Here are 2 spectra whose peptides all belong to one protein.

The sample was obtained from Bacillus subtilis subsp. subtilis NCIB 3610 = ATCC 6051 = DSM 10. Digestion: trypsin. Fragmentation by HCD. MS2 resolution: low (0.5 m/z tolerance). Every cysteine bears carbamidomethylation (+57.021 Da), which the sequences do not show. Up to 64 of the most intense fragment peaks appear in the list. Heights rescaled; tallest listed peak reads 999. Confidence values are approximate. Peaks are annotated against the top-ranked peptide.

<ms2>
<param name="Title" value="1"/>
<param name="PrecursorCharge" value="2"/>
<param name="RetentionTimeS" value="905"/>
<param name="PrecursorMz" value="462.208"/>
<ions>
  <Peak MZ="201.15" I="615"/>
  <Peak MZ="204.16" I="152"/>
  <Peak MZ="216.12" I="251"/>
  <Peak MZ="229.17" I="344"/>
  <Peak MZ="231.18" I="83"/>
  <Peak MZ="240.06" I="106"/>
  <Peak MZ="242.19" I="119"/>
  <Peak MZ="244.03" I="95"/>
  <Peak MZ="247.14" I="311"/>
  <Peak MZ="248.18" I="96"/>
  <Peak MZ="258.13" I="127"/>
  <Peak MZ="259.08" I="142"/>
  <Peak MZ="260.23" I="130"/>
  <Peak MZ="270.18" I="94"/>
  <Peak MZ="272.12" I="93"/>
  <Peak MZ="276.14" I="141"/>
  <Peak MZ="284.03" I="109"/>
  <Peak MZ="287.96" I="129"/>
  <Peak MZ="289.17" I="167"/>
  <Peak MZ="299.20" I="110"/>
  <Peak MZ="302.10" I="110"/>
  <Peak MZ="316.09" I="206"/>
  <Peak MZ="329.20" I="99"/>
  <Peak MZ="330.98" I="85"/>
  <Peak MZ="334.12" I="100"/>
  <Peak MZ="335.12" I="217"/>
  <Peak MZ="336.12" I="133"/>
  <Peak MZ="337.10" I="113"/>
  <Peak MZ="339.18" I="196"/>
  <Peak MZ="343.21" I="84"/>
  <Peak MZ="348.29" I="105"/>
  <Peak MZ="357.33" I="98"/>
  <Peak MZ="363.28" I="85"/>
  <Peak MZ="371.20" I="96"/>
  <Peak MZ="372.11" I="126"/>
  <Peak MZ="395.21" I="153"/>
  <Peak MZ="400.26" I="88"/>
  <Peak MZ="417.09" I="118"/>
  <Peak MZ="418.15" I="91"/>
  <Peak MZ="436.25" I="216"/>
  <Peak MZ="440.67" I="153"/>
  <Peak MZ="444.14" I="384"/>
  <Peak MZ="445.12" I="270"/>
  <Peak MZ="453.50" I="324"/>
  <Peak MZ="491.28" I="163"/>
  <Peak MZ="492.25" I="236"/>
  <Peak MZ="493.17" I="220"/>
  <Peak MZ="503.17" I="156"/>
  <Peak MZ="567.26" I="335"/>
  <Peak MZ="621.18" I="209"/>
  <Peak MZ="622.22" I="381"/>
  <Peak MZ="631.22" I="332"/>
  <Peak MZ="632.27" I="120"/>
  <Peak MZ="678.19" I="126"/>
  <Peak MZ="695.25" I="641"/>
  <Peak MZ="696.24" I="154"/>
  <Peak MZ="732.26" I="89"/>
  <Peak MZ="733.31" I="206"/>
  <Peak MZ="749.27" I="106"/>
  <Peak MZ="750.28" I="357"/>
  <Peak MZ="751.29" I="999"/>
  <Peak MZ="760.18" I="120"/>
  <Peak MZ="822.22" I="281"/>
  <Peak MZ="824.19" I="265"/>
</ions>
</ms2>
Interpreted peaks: 289.17 [y2] | 436.25 [y3] | 567.26 [y4] | 695.25 [y5] | 348.29 [y5^2] | 229.17 [b2] | 357.33 [b3] | 749.27 [b6] | 272.12 [y2-NH3] | 339.18 [b3-H2O] | 732.26 [b6-NH3] | 201.15 [a2] | 329.20 [a3] | 453.50 [parent-H2O^2] | 696.24 [y5 M+1]
Match: VEQMM(+15.99)NR - probable, 95%

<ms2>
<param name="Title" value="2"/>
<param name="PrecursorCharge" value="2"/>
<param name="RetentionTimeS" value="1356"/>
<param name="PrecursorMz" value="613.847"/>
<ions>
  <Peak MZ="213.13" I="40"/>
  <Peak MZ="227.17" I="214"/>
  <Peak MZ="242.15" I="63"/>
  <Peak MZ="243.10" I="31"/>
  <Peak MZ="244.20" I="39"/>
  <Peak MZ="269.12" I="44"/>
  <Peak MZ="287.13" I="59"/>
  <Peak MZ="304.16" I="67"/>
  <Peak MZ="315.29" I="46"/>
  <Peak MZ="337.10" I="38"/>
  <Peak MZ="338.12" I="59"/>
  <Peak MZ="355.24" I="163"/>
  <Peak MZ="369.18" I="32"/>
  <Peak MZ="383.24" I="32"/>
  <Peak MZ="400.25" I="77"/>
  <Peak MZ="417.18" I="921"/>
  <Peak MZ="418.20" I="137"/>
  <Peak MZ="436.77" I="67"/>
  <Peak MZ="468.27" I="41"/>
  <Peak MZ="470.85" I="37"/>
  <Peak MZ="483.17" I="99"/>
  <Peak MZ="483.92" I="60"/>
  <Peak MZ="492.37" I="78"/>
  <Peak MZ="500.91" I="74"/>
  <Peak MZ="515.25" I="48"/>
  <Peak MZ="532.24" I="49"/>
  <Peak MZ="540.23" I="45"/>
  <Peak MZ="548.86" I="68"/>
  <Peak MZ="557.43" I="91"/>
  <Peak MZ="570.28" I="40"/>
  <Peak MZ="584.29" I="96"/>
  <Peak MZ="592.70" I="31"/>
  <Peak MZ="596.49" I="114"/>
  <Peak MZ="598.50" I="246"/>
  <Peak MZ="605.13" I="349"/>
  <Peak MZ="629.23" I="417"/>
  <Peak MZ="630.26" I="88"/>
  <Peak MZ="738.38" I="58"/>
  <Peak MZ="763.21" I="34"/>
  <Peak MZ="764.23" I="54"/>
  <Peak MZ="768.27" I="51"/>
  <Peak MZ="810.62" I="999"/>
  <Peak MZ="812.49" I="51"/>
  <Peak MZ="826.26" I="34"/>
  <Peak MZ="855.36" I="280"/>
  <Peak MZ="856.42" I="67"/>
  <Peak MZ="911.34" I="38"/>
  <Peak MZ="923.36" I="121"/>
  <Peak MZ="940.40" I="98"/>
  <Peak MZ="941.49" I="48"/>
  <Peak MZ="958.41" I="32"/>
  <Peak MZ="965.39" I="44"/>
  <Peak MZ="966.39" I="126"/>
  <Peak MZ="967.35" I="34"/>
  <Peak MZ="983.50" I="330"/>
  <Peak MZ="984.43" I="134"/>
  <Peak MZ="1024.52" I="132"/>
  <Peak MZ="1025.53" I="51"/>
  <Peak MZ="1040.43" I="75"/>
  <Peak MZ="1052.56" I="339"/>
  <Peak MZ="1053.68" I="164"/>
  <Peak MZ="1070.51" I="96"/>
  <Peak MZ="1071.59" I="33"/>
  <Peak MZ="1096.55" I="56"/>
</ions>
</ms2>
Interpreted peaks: 304.16 [y2] | 417.18 [y3] | 532.24 [y4] | 629.23 [y5] | 315.29 [y5^2] | 436.77 [y7^2] | 500.91 [y8^2] | 557.43 [y9^2] | 227.17 [b2] | 355.24 [b3] | 598.50 [b5] | 810.62 [b7] | 923.36 [b8] | 1052.56 [b9] | 287.13 [y2-NH3] | 400.25 [y3-NH3] | 515.25 [y4-NH3] | 855.36 [y7-NH3] | 983.50 [y8-NH3] | 1096.55 [y9-NH3] | 337.10 [b3-H2O] | 338.12 [b3-NH3] | 1024.52 [a9] | 605.13 [parent-H2O^2] | 418.20 [y3 M+1] | 630.26 [y5 M+1] | 856.42 [y7-NH3 M+1] | 984.43 [y8-NH3 M+1] | 1053.68 [b9 M+1]
Match: LIQSRPDIER - secure, 99%

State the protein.
Glycine betaine/carnitine/choline transport ATP-binding protein OpuCA (opuCA, O34992).

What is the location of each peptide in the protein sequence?
LIQSRPDIER (241-250), VEQMMNR (251-257).

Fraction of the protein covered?
They cover 17 of 380 residues (4%).